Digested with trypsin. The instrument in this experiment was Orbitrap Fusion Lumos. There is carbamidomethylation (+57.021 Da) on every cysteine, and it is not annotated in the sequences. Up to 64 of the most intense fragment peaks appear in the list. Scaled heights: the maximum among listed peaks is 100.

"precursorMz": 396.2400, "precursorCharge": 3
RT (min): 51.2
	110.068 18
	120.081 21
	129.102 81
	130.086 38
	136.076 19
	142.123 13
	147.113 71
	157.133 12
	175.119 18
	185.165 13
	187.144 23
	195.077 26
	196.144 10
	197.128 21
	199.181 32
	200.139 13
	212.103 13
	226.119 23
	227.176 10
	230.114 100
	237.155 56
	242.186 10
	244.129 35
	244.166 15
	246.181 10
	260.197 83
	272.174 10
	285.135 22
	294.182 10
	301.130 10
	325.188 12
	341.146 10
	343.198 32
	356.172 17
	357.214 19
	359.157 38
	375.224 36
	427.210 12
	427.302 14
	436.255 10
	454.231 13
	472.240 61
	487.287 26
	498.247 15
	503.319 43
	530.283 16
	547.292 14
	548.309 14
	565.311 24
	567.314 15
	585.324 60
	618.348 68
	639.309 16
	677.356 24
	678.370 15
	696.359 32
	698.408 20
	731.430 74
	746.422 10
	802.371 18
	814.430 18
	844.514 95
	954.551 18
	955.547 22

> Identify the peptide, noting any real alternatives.
- LLQTTQELLK (confident)

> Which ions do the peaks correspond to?
y1-H2O = 129.102, y1-NH3 = 130.086, y1 = 147.113, y3++ = 187.144, a2 = 199.181, b2 = 227.176, y2-H2O = 242.186, y2 = 260.197, internal-LQT-H2O = 325.188, internal-TQE-H2O = 341.146, internal-LQT = 343.198, y6-H2O++ = 357.214, internal-TQE = 359.157, internal-TQEL = 472.240, y6 = 731.430, b7 = 814.430

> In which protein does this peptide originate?
Uncharacterized protein (g.7382, A0A1B6FWT6, Cuerna arida), residues 603 to 612.

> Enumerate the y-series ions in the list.
y1, y2, y3 and y6.

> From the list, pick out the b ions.
b2 and b7.

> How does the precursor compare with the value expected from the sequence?
The deviation from the calculated m/z of 396.2396 is +1.1 ppm.